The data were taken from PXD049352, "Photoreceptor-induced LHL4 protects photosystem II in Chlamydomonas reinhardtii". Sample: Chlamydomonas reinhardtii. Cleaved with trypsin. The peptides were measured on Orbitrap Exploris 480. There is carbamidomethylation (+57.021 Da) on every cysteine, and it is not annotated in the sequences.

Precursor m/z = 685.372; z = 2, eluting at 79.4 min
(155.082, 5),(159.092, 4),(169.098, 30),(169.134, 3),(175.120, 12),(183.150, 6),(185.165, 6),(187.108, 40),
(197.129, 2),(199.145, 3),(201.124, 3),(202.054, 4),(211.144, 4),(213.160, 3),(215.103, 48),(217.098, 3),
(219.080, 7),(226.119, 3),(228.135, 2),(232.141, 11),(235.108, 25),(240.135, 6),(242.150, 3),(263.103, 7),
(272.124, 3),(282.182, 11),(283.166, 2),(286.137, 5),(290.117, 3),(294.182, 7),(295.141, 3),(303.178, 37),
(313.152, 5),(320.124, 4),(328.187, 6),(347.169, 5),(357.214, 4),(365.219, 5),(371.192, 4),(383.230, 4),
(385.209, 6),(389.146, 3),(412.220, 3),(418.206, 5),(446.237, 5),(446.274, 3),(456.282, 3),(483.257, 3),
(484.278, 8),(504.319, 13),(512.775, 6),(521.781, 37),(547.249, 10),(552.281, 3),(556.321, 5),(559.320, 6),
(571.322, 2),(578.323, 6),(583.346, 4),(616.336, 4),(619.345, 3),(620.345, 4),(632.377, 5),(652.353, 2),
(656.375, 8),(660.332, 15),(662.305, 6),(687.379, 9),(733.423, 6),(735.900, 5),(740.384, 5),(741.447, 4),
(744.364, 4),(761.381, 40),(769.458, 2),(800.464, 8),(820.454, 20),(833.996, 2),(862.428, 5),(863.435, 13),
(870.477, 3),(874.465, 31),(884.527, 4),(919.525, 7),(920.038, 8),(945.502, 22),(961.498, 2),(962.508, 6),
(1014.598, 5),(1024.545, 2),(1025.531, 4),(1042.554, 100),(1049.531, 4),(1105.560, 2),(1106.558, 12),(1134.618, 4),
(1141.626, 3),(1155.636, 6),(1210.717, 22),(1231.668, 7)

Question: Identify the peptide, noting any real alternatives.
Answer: DVLPALTLEDQR
Chance of being right: 99%
Runners-up: -

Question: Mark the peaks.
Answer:
175.12  y1
303.18  y2
418.21  y3
547.25  y4
660.33  y5
761.38  y6
874.47  y7
945.50  y8
1042.55  y9
521.78  y9^2+
1155.64  y10
578.32  y10^2+
215.10  b2
328.19  b3
1024.55  y9-18
1025.53  y9-17
512.78  y9-18^2+
619.35  y11-17^2+
187.11  a2
169.10  internal PA
183.15  internal LP-28
185.17  internal VL-28
211.14  internal LP
213.16  internal VL
282.18  internal LPA
383.23  internal PALT
Probable second peptide in the scan: LGDVVVPAAPSQVSTSVSAIR (3+), giving b4 385.21, y4 446.27, b5 484.28, b6 583.35, y6 632.38, y7 733.42, y8 820.45, b10 919.53, b12 1134.62, y12 1231.67